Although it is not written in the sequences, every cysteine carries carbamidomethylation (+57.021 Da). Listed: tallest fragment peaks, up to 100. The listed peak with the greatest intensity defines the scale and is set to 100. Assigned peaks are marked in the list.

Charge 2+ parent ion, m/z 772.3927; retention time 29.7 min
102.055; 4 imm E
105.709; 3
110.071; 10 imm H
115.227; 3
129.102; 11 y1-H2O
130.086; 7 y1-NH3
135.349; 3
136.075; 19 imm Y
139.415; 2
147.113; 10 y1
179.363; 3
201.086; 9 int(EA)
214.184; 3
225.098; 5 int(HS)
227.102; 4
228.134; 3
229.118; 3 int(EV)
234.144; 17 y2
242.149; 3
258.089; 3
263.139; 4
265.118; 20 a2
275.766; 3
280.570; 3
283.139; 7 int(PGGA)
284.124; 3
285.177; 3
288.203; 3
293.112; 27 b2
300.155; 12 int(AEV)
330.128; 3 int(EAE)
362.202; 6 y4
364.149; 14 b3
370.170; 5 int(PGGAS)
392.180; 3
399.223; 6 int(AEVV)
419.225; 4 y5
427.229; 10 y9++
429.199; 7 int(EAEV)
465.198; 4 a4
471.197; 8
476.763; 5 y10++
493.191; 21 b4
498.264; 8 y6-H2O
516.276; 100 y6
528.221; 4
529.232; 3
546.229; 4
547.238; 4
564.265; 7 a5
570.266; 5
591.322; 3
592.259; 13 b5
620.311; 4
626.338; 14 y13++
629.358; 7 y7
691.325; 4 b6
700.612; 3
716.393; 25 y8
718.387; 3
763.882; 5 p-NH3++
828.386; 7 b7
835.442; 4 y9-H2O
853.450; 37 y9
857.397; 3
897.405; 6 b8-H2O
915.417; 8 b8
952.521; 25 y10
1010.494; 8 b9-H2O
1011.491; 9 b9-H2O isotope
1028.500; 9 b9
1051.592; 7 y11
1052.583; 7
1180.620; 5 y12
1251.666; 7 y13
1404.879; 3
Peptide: YEAEVVHSIPGGASK 0.99
Mods: none
Elemental formula: C68H106N18O23
Explained intensity: 84%
Cleavages seen: 12 of 14
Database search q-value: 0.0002

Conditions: Species: Actinia fragacea. Enzyme: trypsin. The experiment used Q Exactive HF as its mass spectrometer.